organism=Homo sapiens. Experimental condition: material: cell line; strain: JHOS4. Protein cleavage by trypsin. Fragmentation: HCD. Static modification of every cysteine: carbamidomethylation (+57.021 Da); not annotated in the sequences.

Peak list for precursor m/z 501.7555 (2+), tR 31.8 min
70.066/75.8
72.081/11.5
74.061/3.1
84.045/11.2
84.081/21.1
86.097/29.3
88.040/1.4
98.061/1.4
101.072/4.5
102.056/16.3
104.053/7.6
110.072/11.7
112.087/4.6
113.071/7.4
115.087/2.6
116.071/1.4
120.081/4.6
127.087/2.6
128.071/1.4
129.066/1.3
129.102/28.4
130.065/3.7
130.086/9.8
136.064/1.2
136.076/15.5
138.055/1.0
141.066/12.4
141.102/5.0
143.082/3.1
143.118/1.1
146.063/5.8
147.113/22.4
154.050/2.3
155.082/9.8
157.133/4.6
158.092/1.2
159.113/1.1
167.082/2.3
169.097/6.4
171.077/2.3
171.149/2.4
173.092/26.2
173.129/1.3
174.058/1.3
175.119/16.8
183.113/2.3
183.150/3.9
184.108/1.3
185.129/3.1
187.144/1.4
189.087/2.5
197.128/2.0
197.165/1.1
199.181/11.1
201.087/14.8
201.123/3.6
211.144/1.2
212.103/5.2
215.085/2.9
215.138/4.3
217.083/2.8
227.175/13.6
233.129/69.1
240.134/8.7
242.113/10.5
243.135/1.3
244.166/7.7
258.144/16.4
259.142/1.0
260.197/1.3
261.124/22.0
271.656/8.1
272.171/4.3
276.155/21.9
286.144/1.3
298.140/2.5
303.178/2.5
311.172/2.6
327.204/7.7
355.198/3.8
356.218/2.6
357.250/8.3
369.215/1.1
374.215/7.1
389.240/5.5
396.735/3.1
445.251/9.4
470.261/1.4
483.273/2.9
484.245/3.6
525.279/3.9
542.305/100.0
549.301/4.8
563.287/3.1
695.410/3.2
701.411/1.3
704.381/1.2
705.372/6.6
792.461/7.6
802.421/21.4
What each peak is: y(1) = 175.119, y(3) = 303.178, y(4) = 374.215, y(5) = 445.251, y(6) = 542.305, y(6)(2+) = 271.656, y(7) = 705.372, y(8) = 802.421, b(2) = 201.087, b(3) = 298.140, y(1)-NH3 = 158.092, y(6)-NH3 = 525.279, a(2) = 173.092, int(PAA) = 240.134, int(PAAA) = 311.172, imm(P) = 70.066, imm(E-H2O) = 84.045, imm(E) = 102.056, imm(R-NH3) = 112.087, imm(Y) = 136.076
Possible identities: {"AEPYPAAAGR": "99%"}
Modifications: none
Calculated monoisotopic mass: 1001.4930 Da
Bonds covered: 7 of 9
Protein's organism: Homo sapiens
Measured neutral mass: 1001.496 Da